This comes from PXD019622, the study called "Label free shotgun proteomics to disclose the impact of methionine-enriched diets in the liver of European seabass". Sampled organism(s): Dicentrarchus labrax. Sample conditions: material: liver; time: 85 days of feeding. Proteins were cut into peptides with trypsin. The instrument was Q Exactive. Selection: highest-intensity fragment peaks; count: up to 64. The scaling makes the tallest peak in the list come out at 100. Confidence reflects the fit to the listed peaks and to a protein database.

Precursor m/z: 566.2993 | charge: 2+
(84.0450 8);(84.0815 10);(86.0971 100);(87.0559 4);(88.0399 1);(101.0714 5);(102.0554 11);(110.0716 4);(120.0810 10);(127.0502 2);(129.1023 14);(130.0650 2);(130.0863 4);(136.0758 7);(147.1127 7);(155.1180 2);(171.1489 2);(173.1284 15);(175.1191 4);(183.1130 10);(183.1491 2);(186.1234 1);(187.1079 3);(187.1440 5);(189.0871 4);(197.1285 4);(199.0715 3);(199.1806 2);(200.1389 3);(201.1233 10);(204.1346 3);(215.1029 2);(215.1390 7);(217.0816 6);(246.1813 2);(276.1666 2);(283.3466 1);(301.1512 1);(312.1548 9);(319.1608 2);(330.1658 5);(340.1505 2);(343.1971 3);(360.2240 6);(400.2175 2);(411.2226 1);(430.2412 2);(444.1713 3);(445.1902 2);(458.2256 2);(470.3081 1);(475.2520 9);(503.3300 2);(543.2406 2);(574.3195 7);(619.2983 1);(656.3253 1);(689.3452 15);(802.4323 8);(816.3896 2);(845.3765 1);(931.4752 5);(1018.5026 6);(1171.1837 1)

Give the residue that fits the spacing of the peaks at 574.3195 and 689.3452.
Gap: 115.0257 | Match: aspartate (D) | Residue mass: 115.0269

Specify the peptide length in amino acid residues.
10 amino acid residues.

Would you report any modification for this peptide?
No, nothing to report.

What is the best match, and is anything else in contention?
* ISELDVDNVK, 0.99

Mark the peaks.
imm. E-H2O	84.0450
imm. K-NH3	84.0815
imm. L/I	86.0971
imm. N	87.0559
imm. D	88.0399
imm. E	102.0554
y_1-H2O	129.1023
y_1-NH3	130.0863
y_1	147.1127
a_2	173.1284
b_2-H2O	183.1130
DV-CO internal	187.1079
SE-CO internal	189.0871
SE-H2O internal	199.0715
b_2	201.1233
DV internal	215.1029
SE internal	217.0816
y_2	246.1813
b_3-H2O	312.1548
b_3	330.1658
y_3-NH3	343.1971
y_3	360.2240
DVDN internal	444.1713
SELD internal	445.1902
y_4-NH3	458.2256
y_4	475.2520
y_5	574.3195
y_6	689.3452
y_7	802.4323
y_8	931.4752
y_9	1018.5026

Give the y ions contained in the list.
y1, y2, y3, y4, y5, y6, y7, y8 and y9.

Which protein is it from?
phosphoinositide 5-phosphatase (A0A8C4F5I7), residues 412 to 421 (other genes whose proteins hold it: 8).

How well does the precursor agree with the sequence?
The calculated value is m/z 566.2982, and the resulting error is +1.9 ppm.